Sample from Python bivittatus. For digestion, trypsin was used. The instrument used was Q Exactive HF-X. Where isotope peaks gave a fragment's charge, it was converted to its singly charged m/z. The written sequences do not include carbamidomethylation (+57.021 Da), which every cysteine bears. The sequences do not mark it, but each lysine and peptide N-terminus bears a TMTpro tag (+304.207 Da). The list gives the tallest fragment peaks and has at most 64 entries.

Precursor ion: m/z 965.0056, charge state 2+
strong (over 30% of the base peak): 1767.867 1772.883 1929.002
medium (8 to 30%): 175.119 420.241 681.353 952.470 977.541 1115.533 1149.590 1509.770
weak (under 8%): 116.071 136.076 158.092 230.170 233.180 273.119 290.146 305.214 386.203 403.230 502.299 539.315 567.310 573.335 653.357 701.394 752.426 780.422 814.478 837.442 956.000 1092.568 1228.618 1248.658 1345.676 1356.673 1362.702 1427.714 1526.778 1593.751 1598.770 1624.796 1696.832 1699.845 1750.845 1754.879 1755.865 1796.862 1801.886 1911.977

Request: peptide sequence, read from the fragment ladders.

The precursor, m/z 965.0056 with charge state 2+, has neutral mass 1927.997 Da.

y series, read from the C-terminus, beginning at water plus a proton (19.018):
y1 175.119: +156.101 = R
y2 290.146: +115.027 = D
y3 403.230: +113.084 = L/I
y4 502.299: +99.069 = V
y5 573.335: +71.036 = A
y6 701.394: +128.059 = Q
y7 814.478: +113.084 = L/I
y8 977.541: +163.063 = Y
y9 1092.568: +115.027 = D
y10 1149.590: +57.022 = G
y11 1248.658: +99.068 = V
y12 1362.702: +114.044 = N
y13 1509.770: +147.068 = F
Delta mass, final y ion to intact peptide (MH+): 419.23 = D with the terminal +304.21

b ladder from the N-terminus, baseline proton = 1.007:
b1 420.241: +419.234 = D with the terminal +304.21
b2 567.310: +147.069 = F
b3 681.353: +114.043 = N
b4 780.422: +99.069 = V
b5 837.442: +57.020 = G
b6 952.470: +115.028 = D
b7 1115.533: +163.063 = Y
b8 1228.618: +113.085 = L/I
b9 1356.673: +128.055 = Q
b10 1427.714: +71.041 = A
b11 1526.778: +99.064 = V
b13 1754.879: +228.101 = possibly D + L/I, or E + V, or M + P, or N + N (order not shown)
From the end of the b ladder to the whole peptide (MH+, less water): 156.11 = R

The matched peptide reads DFNVGDYIQAVLDR and has a calculated mass of 1927.996 Da. These steps cannot tell L from I.

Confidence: firm
Ions assigned: 136.076: imm(Y); 158.092: y1-NH3; 175.119: y1; 273.119: y2-NH3; 290.146: y2; 305.214: tag ion; 386.203: y3-NH3; 403.230: y3; 420.241: b1; 502.299: y4; 539.315: a2; 567.310: b2; 573.335: y5; 653.357: a3; 681.353: b3; 701.394: y6; 752.426: a4; 780.422: b4; 814.478: y7; 837.442: b5; 952.470: b6; 956.000: prec-H2O²⁺; 977.541: y8; 1092.568: y9; 1115.533: b7; 1149.590: y10; 1228.618: b8; 1248.658: y11; 1345.676: y12-NH3; 1356.673: b9; 1362.702: y12; 1427.714: b10; 1509.770: y13; 1526.778: b11; 1754.879: b13; 1929.002: prec